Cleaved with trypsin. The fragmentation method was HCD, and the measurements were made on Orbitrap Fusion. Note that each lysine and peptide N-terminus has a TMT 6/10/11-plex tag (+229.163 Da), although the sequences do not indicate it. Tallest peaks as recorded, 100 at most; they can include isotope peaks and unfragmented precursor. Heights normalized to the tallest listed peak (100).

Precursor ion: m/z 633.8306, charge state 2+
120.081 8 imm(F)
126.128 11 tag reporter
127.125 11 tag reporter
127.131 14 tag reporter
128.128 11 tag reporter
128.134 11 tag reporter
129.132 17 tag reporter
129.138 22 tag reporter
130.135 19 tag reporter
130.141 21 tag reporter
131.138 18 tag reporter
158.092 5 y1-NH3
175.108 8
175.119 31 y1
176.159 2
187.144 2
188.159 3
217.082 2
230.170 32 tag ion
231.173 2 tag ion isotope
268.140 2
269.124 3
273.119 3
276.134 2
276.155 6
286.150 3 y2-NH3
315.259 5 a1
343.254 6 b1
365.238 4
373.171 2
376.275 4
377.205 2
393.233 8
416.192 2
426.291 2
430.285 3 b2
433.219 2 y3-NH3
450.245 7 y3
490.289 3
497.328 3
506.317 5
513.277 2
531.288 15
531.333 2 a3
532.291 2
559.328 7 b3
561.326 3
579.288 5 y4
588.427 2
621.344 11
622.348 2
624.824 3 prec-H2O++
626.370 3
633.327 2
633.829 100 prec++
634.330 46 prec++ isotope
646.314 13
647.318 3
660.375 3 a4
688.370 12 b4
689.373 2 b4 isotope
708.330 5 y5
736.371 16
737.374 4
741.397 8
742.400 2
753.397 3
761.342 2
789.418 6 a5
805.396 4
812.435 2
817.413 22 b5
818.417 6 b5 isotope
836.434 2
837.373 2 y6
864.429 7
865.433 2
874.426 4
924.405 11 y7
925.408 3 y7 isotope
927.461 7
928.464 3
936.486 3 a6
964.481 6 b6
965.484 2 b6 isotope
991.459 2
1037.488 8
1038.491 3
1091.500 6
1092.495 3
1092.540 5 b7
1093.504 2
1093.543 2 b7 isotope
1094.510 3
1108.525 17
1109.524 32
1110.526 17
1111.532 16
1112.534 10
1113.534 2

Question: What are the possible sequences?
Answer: LSEEEFQR 99%

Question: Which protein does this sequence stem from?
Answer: Symplekin (Sym, Q8MSU4), residues 492 to 499.

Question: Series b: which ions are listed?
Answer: b1, b2, b3, b4, b5, b6 and b7.

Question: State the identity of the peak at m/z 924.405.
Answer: At m/z 924.405 the ion is y7, which denotes the last 7 residues (SEEEFQR), charge 1+.

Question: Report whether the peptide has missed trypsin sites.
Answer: There are none.